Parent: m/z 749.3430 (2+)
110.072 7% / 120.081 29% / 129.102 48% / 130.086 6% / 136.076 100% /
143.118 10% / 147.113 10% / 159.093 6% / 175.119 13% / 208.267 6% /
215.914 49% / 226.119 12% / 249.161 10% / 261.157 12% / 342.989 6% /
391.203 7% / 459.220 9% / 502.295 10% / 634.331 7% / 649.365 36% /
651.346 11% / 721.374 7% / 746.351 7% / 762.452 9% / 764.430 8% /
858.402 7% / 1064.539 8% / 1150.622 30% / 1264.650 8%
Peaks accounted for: 129.102 -> y1-H2O | 130.086 -> y1-NH3 | 136.076 -> immonium Y | 147.113 -> y1 | 159.093 -> immonium W | 261.157 -> y2 | 651.346 -> y5 | 764.430 -> y6
Putative peptide: M[+15.9949]GNDNWLNYLNK
Estimated confidence: 90%
Also possible: -
Formula: C65H96N18O21S
Precursor mass error: -0.2 ppm
Backbone bonds with an ion: 4 of 11
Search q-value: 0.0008
Source protein: Penicillin-binding protein PBP2X (pbp2x, A0AAX1K0V7)
Residues the ladder does not order: M1-W6, N8-L10
Another precursor seems to contribute: AVNEGDKVSTHGSPVSYEYISEKNPQYLFVLDR (5+, m/z 749.17): 175.119 -> y1 | 502.295 -> y4 | 649.365 -> y5 | 762.452 -> y6 | 1150.622 -> y9

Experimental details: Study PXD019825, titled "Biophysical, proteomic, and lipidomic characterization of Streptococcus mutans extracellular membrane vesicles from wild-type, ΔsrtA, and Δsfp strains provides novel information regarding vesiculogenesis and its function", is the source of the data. Species sampled: Streptococcus mutans serotype C. Sample details: material: cytoplasmic membrane; medium: Terleckyj defined medium; genotype: srtA deletion. The proteins underwent trypsin digestion. What were the spectra measured on? Q Exactive HF.